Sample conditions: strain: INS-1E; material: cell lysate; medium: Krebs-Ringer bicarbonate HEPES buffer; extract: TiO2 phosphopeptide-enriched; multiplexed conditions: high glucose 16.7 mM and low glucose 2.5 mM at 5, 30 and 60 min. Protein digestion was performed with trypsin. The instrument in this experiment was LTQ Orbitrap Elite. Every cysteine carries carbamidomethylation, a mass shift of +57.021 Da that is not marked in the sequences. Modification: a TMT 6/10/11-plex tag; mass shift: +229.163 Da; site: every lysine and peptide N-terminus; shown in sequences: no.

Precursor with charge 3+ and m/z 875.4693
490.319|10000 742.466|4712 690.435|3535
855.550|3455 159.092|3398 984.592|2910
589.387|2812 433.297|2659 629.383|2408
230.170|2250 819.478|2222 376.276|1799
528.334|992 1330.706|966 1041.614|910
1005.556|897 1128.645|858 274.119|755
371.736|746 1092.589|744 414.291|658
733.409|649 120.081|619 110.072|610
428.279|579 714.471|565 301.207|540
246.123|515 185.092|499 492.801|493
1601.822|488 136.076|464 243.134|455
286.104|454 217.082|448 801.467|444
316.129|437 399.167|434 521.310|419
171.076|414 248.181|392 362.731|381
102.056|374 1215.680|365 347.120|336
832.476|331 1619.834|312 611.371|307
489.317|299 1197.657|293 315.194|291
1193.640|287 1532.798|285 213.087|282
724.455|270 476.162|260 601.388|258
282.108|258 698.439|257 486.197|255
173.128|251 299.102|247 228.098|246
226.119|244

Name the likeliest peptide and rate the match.
AINTLLEGSSDTTSWETVGGK [0.99]

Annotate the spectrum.
ion	m/z
y3+	490.319
b5+	742.466
y5+	690.435
b6+	855.550
W immonium	159.092
b7+	984.592
y4+	589.387
y2+	433.297
b4+	629.383
tag ion	230.170
y6+	819.478
y1+	376.276
b3+	528.334
b11+	1330.706
b8+	1041.614
y7+	1005.556
b9+	1128.645
SW internal	274.119
y8+	1092.589
b2+	414.291
a5+	714.471
b1+	301.207
SW-CO internal	246.123
b14-H2O+	1601.822
LE internal	243.134
DT internal	217.082
y6-H2O+	801.467
WE internal	316.129
E immonium	102.056
b10+	1215.680
GSSD internal	347.120
b14+	1619.834
b4-H2O+	611.371
b10-H2O+	1197.657
y9+	1193.640
b13+	1532.798
b5-H2O+	724.455
a4+	601.388